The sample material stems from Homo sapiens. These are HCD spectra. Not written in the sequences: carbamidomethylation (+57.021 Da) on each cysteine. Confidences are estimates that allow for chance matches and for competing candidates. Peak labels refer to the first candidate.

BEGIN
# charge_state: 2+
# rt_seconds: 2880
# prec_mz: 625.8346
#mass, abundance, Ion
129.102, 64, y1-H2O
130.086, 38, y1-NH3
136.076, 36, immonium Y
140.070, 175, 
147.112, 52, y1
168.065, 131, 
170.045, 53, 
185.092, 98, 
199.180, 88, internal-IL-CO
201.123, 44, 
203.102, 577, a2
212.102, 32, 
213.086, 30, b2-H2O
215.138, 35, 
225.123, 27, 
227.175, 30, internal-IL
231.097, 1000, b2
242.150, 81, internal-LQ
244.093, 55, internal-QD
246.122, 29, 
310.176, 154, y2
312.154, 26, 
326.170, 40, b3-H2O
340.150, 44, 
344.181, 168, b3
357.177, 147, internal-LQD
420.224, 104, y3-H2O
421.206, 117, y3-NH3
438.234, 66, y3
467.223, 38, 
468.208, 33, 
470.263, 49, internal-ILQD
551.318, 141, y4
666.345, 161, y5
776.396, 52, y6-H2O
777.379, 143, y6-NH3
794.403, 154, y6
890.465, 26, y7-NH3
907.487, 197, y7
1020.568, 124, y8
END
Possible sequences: {"TEILQDIQYK": "confident"}
Elemental formula: C56H91N13O19; Precursor error: -0.6 ppm; Matched intensity: 84%; Bonds covered: 8 of 9; Protein's organism: Homo sapiens; Measured neutral mass: 1249.655 Da; Residues whose order the peaks leave open: T1-E2